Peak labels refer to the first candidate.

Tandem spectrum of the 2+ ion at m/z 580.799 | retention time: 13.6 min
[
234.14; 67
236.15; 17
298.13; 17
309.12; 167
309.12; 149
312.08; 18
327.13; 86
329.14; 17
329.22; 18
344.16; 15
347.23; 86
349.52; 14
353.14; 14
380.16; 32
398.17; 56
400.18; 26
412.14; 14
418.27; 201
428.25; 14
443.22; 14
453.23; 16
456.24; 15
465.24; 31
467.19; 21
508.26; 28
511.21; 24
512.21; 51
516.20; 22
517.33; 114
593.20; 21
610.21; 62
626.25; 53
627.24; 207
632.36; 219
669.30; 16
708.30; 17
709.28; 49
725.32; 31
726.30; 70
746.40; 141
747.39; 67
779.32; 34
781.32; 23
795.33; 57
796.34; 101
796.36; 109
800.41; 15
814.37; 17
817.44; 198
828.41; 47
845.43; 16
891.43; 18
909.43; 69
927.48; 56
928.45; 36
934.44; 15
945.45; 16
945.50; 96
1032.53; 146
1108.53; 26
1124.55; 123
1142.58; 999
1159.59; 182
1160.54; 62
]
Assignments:
mz,ion
234.14,y2 +SK
347.23,y3 +I
418.27,y4 +A
517.33,y5 +V
632.36,y6 +D
746.40,y7 +N
817.44,y8 +A
945.50,y9 +Q
1032.53,y10 +S
344.16,b3 +QSQ
814.37,b8
329.22,y3-18
800.41,y8-17
927.48,y9-18
508.26,y10-17^2
327.13,b3-17
398.17,b4-17
512.21,b5-17
626.25,b6-18
627.24,b6-17
725.32,b7-18
726.30,b7-17
796.36,b8-18
909.43,b9-18
329.14,int. NDV
Candidate sequences:
1) QSQANDVAISK [confident]
Modified residues: none; Molecular formula: C47H81N15O19; Calculated monoisotopic mass: 1159.5833 Da; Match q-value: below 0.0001; Taxon: Caulobacter vibrioides; Neutral mass: 1159.583 Da; Order not fixed by the main ion series: S10-K11

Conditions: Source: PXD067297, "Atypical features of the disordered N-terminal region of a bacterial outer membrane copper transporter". Sampled organism(s): Caulobacter vibrioides NA1000. Sample details: strain: NA1000; medium: PYE. Digestion was done with trypsin. Recorded on timsTOF Pro.